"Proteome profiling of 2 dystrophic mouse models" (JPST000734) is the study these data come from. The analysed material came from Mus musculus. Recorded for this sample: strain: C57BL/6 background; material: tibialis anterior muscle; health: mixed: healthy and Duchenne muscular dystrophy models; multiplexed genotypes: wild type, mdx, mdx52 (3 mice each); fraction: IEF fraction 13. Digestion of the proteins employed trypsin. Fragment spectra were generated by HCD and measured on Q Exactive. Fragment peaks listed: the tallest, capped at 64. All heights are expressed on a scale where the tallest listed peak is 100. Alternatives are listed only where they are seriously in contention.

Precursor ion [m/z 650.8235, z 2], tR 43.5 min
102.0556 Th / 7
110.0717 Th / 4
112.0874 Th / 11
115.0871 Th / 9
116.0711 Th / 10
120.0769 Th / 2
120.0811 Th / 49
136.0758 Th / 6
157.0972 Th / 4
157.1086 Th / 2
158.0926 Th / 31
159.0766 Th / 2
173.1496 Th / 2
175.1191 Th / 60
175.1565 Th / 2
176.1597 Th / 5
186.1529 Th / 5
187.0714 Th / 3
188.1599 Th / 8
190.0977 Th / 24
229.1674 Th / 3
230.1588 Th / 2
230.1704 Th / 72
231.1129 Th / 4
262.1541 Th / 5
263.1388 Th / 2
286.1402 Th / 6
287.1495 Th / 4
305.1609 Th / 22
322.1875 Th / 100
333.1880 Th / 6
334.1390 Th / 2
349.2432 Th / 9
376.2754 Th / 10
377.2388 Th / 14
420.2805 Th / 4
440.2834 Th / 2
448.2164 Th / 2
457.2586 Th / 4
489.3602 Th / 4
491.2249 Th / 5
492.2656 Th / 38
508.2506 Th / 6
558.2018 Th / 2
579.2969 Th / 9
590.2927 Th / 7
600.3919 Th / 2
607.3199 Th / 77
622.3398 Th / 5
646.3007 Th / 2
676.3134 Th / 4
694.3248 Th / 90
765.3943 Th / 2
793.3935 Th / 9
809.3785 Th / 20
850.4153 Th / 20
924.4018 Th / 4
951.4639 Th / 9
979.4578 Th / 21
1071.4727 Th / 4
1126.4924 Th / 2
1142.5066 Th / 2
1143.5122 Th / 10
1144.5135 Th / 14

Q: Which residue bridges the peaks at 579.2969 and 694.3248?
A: The residue matching the gap of 115.0279 is aspartate (D), residue mass 115.0269.

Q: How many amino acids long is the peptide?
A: Residues: 9.

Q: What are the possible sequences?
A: {"[TMT6plex]-FDSDVGEFR": "99%"}

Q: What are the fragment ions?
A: y1 (175.1191), y2 (322.1875), y4 (508.2506), y5 (607.3199), y7 (809.3785), y8 (924.4018), b1 (377.2388), b2 (492.2656), b3 (579.2969), b4 (694.3248), b5 (793.3935), b6 (850.4153), b7 (979.4578), y1-18 (157.1086), y1-17 (158.0926), y2-17 (305.1609), y4-17 (491.2249), y5-17 (590.2927), b4-18 (676.3134), a1 (349.2432), a5 (765.3943), a7 (951.4639), internal-VG (157.0972), internal-GE-28 (159.0766), internal-GE (187.0714), internal-VGE (286.1402), internal-GEF (334.1390), imm. E (102.0556), imm. R-17 (112.0874), imm. F (120.0811), whole tag (230.1704)

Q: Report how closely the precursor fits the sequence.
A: The calculated value is m/z 650.8222, and the resulting error is +2.0 ppm.

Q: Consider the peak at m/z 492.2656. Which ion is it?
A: mz=492.2656; ion=b2; description=the first 2 residues (FD), charge 1+

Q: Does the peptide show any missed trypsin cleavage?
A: Missed sites: 0.

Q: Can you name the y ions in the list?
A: y1, y2, y4, y5, y7 and y8.